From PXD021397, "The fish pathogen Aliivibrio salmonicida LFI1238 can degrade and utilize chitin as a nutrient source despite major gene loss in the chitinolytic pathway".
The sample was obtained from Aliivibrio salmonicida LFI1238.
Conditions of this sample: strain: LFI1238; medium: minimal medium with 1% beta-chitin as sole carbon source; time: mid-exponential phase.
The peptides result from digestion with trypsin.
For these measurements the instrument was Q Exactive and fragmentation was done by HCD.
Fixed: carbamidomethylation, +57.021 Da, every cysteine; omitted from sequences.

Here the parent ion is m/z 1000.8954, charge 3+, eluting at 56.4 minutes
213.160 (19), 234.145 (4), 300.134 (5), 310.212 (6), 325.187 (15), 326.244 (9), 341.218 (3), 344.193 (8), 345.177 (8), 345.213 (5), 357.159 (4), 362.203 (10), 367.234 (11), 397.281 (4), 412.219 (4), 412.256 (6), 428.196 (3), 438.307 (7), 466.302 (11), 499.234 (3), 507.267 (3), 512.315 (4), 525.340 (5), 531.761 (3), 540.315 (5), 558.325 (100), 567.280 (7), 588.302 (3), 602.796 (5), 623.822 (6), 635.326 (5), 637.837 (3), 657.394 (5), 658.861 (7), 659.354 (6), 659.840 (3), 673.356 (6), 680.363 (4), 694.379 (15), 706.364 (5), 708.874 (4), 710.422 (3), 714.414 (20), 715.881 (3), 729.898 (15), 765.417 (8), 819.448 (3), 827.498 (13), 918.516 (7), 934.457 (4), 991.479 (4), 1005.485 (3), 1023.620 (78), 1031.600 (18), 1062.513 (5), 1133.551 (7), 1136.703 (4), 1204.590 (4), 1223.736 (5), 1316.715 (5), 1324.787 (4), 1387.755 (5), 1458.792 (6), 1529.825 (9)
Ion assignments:
213.160,b2
234.145,y2
310.212,internal-IPV
325.187,internal-PVQ
326.244,b3
344.193,y3-H2O
345.177,y3-NH3
357.159,internal-PGMA
362.203,y3
367.234,internal-PVLG
397.281,b4
412.219,internal-PVQS
428.196,internal-PGMAA
466.302,internal-PVLGV
499.234,internal-PGMAAA
512.315,y10²⁺
525.340,b6
540.315,y5-H2O
558.325,y5
657.394,y6
658.861,b15²⁺
694.379,b16²⁺
710.422,b9
714.414,y7
729.898,b17²⁺
765.417,b18²⁺
827.498,y8
918.516,b11
1023.620,y10
1031.600,b12
1136.703,y11
1223.736,y12
1316.715,b15
1324.787,y13
1387.755,b16
1458.792,b17
1529.825,b18
Best candidate: VIIAGAGGAAHLPGMAAAFTSIPVLGVPVQSK
Certainty: high, 99%
Calculated monoisotopic mass: 2999.6630 Da
Error: +0.4 ppm
Bond coverage: 21 of 31
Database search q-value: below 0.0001
Protein match: N5-carboxyaminoimidazole ribonucleotide mutase (purE, B6EP27)
Location: 75-106
Neutral mass: 2999.664 Da